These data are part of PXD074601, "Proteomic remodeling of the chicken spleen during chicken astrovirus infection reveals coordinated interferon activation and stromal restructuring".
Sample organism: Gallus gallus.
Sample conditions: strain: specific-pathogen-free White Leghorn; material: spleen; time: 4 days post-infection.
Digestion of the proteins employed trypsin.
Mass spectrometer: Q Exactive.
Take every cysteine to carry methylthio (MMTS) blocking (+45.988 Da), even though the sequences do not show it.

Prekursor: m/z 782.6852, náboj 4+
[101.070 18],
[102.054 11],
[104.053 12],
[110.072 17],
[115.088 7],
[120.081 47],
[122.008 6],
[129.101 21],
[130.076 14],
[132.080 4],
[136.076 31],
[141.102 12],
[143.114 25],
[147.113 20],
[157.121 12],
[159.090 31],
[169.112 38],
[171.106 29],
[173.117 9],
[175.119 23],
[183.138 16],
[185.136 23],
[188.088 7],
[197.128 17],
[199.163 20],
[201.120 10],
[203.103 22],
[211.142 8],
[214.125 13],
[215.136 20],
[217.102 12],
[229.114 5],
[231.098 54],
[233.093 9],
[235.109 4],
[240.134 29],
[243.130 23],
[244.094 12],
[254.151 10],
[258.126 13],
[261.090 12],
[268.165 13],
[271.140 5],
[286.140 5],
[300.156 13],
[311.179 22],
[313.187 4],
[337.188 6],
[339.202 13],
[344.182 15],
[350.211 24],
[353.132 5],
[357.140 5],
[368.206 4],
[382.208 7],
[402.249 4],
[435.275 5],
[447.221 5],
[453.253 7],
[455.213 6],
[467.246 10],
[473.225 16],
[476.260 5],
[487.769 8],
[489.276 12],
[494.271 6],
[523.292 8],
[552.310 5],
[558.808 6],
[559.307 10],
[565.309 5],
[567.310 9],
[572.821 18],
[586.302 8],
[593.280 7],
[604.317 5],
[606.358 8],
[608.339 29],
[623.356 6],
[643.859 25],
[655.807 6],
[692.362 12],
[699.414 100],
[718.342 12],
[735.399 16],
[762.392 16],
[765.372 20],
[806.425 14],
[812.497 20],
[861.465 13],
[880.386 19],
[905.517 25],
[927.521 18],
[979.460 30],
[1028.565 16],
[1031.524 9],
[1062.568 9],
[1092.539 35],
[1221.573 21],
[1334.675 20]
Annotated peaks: 175.119: y1 | 402.249: y3 | 489.276: y4 | 699.414: y6 | 350.211: y6++ | 812.497: y7 | 927.521: y8 | 1028.565: y9 | 268.165: b3 | 339.202: b4 | 606.358: b7 | 735.399: b8 | 905.517: b10 | 240.134: internal APA | 254.151: internal PVG | 300.156: internal AVE | 313.187: internal AAAV | 337.188: internal APAP | 382.208: internal PAAAA | 567.310: internal PAVEAV | 102.054: imm(E) | 120.081: imm(F)
Proposed sequence: VAPAPAVEAVPAAAAVAAAPVGTFTDIPISNIR, probability 90%
Calculated monoisotopic mass: 3126.7077 Da | Cleavages seen: 12 of 32 | From protein: Acetyltransferase component of pyruvate dehydrogenase complex (DLAT, A0A8V0ZWH3) | Protein positions: 382-414 | Taxon: Gallus gallus | Neutral mass: 3126.712 Da